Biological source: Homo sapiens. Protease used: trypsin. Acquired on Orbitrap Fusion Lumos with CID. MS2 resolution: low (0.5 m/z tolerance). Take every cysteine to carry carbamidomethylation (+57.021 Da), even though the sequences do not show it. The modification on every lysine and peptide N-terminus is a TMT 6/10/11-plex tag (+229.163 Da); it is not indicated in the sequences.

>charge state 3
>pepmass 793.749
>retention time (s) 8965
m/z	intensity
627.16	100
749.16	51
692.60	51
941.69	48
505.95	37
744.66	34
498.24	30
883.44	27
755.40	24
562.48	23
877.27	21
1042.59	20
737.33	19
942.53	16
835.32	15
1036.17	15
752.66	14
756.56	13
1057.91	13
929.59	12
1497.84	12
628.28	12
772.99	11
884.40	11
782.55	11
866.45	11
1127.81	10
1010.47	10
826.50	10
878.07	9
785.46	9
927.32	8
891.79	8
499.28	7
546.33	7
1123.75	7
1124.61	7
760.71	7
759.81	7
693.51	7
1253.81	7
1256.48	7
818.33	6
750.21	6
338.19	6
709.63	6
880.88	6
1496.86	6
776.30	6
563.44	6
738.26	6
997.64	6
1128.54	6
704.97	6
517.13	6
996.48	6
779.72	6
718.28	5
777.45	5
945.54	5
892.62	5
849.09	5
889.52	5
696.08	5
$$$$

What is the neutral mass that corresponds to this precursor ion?
Using (m/z − 1.00728) × 3, the mass is 2378.225 Da.

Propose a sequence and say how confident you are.
QQLALNLLEMIQQECYR - 99%

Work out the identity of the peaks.
y2 (338.19), y3 (498.24), y5 (755.40), y6 (883.44), y7 (996.48), y9 (1256.48), b7 (1010.47), b7++ (505.95), b8 (1123.75), b8++ (562.48), b10++ (692.60), b11 (1496.86), b11++ (749.16), b13++ (877.27), b14++ (941.69), y5-H2O (737.33), y6-NH3 (866.45), y4 or b9++ (627.16), y3 iso1 (499.28), y5 iso1 (756.56), y6 iso1 (884.40)

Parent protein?
Focadhesin (FOCAD, Q5VW36), residues 378 to 394.

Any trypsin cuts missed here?
Missed cleavages: none.